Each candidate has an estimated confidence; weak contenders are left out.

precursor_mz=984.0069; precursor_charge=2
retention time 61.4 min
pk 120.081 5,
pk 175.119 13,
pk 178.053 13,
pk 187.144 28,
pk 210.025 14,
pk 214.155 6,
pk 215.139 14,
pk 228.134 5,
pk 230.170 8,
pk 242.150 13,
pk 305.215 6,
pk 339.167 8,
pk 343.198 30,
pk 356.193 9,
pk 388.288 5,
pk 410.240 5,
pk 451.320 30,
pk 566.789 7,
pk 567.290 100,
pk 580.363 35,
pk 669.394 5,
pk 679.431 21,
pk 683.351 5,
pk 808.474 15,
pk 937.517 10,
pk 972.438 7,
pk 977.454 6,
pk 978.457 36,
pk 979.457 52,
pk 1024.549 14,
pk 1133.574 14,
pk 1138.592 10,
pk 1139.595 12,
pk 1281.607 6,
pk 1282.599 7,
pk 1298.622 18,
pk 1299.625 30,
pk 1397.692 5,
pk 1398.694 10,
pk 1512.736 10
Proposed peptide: TIQLNVC[Carbamidomethyl]NSEEVEK[TMTpro]
Confidence: 99%
Other contenders: none
Chemical formula: C76[13C]7H140N20[15N]2O30S
Calculated mass: 1966.0002 Da
Mass error: -0.5 ppm
Explained intensity: 43%
Bond coverage: 11 of 13
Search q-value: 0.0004
Protein match: D-beta-hydroxybutyrate dehydrogenase, mitochondrial (Bdh1, Q80XN0)
Protein positions: 109-122
Stretches of unproven order: T1-I2, L4-N5
Assignments: 451.320 [y1 +K[TMTpro]]; 580.363 [y2 +E]; 679.431 [y3 +V]; 808.474 [y4 +E]; 937.517 [y5 +E]; 1024.549 [y6 +S]; 1138.592 [y7 +N]; 1298.622 [y8 +C[Carbamidomethyl]]; 1397.692 [y9 +V]; 215.139 [b2 +TI]; 343.198 [b3 +Q]; 669.394 [b6 +LNV]; 1281.607 [y8-NH3]; 187.144 [a2]; 356.193 [int QLN]; 305.215 [cleaved tag]; 1139.595 [y7 isotope]; 1282.599 [y8-NH3 isotope]

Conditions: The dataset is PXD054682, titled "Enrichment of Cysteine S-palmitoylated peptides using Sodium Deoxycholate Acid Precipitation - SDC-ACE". The study covers Acyrthosiphon pisum and Mus musculus. Experimental condition: material: tissue membrane protein fraction (pooled TMT mix of six tissues); tmt channels: kidney, heart, brain, liver, brown adipose tissue, white adipose tissue (2 replicates each), tissue mixture; extract: SDC-ACE enriched de-palmitoylated peptides; method: TMTpro labelling, high pH RP fractionation, Orbitrap Exploris 480, HCD; fraction: high pH fraction 05. The protease used was trypsin. MS2 fragmentation method: HCD.